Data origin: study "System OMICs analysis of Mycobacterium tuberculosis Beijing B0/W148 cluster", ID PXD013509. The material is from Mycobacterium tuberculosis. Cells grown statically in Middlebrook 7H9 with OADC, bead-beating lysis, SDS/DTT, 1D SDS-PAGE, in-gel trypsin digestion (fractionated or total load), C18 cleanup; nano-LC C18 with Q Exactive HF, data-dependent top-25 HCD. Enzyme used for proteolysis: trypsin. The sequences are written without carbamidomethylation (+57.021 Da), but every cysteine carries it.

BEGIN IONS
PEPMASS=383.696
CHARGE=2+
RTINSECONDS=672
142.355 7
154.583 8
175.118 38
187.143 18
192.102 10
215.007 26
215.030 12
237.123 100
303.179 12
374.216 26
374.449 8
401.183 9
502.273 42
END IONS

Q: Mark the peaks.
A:
y(1) 175.118
y(3) 303.179
y(4) 374.216
y(5) 502.273
a(2) 237.123

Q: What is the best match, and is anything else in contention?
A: TYQAGAR - 99%

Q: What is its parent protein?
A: Haloalkane dehalogenase 1 (dhmA1, P9WMS3), residues 204 to 210.

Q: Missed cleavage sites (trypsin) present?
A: The peptide contains none.

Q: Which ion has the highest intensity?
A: m/z: 237.123 | Ion: a(2) | Description: the first 2 residues (TY), charge 1+, minus CO

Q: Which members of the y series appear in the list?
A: y1, y3, y4 and y5.